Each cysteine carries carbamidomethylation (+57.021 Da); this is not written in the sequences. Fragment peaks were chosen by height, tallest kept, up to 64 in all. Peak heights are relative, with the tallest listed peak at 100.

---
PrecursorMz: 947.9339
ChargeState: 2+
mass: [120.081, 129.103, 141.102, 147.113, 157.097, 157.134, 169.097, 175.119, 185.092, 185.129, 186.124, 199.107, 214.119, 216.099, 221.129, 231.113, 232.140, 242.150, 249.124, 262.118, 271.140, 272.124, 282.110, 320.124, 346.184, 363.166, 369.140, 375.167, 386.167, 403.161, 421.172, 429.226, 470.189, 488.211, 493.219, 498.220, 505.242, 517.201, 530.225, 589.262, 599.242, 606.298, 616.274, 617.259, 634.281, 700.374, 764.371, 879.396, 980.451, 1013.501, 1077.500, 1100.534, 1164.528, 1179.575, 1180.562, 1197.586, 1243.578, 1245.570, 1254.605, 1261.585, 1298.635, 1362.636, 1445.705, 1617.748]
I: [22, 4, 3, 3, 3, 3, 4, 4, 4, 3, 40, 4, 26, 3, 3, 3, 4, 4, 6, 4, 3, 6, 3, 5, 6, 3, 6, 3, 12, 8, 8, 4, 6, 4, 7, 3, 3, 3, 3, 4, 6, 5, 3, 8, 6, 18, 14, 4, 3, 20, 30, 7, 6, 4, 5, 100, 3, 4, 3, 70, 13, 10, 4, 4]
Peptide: NVGDFTPSPTDSAIM[+15.9949]NGR
Conf.: secure, 99%
PTMs: oxidation on M15
Precursor mass error: +0.3 ppm
Explained intensity: 86%
Bonds covered: 15 of 17
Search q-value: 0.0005
Observed mass: 1893.853 Da
Stretches of unproven order: N1-V2, S12-A13
Fragment ions: 175.119 (y1) | 232.140 (y2) | 346.184 (y3) | 493.219 (y4) | 606.298 (y5) | 764.371 (y7) | 879.396 (y8) | 980.451 (y9) | 1077.500 (y10) | 1164.528 (y11) | 1261.585 (y12) | 1362.636 (y13) | 214.119 (b2) | 271.140 (b3) | 386.167 (b4) | 634.281 (b6) | 700.374 (y7-CH4SO) | 1013.501 (y10-CH4SO) | 1100.534 (y11-CH4SO) | 1197.586 (y12-CH4SO) | 1243.578 (y12-H2O) | 1298.635 (y13-CH4SO) | 1445.705 (y14-CH4SO) | 1617.748 (y16-CH4SO) | 369.140 (b4-NH3) | 616.274 (b6-H2O) | 617.259 (b6-NH3) | 186.124 (a2) | 129.103 (int VG-CO) | 157.097 (int VG) | 157.134 (int AI-CO) | 185.092 (int PS) | 185.129 (int AI) | 199.107 (int TP) | 221.129 (int FT-CO) | 231.113 (int FT-H2O) | 249.124 (int FT) | 272.124 (int VGD) | 320.124 (int GDF) | 375.167 (int IM[+15.9949]N) | 421.172 (int GDFT) | 498.220 (int PSPTD) | 120.081 (immonium F)

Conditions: Species in the dataset: Spodoptera frugiperda and Trichoplusia ni. The sample: strain: Sf21; material: cells; extract: tryptic peptides, high pH reversed-phase prefractionated; method: MaxQuant Andromeda peak list, HCD FTMS. Digested with trypsin. The peak lists were processed by MaxQuant, which moves fragments of known charge to their 1+ m/z.